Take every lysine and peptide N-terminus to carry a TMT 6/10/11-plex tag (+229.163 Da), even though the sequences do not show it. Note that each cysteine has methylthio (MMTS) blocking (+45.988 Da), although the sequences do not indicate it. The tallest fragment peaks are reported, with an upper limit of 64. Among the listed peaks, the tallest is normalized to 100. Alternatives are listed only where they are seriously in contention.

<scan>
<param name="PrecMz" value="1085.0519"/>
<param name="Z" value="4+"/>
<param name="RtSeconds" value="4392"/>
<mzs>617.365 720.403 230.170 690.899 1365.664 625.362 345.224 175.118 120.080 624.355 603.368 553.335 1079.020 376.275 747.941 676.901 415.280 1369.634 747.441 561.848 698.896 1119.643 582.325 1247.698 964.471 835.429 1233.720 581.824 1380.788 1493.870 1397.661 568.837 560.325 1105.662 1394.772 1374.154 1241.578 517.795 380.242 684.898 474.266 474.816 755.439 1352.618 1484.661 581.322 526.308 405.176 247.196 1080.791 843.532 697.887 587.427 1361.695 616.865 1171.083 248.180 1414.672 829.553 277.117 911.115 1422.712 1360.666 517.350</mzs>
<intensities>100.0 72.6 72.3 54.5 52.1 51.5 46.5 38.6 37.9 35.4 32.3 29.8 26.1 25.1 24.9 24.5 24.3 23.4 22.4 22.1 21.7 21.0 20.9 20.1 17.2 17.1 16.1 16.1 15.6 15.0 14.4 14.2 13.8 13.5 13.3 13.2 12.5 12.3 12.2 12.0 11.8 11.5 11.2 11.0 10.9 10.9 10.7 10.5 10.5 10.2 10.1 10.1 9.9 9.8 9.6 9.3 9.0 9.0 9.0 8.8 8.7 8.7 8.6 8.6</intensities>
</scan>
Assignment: KIEFEQFLPM(+15.99)MQAISNNKDQGGYEDFVEGLR
Est. probability: 50%
Runners-up: KIEFEQFLPMM(+15.99)QAISNNKDQGGYEDFVEGLR (confidence 40%)
These differ only in where the modification sits.
Source protein: Myosin light chain 1/3, skeletal muscle isoform (Myl1, P05977)
Location: 101-131
Organism: Mus musculus
Assigned peaks, assuming the first: [(120.080, "imm(F)"), (175.118, "y1"), (230.170, "whole tag"), (277.117, "internal EF"), (345.224, "y3"), (405.176, "internal FEQ"), (415.280, "b3^2"), (474.266, "y4"), (553.335, "b5^2"), (587.427, "b1"), (617.365, "b6^2"), (690.899, "b7^2"), (720.403, "y6"), (747.441, "b8^2"), (747.941, "b8^2 M+1"), (829.553, "b3"), (835.429, "y7"), (964.471, "y8"), (1079.020, "y17^2"), (1105.662, "b5"), (1171.083, "y19^2"), (1233.720, "b6"), (1241.578, "y11"), (1352.618, "y12-NH3"), (1369.634, "y12"), (1374.154, "y22^2"), (1380.788, "b7"), (1484.661, "y13"), (1493.870, "b8")]

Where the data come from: The sample was taken from Mus musculus. Experimental condition: strain: C57BL/6J; material: quadriceps muscle; extract: TiO2 phosphopeptide enrichment (acetyl-lysine flow-through); sex: female; mixed groups: young, aged, aged + Corylin, pooled reference. Digestion protease: trypsin. Instrument | Orbitrap Fusion Lumos.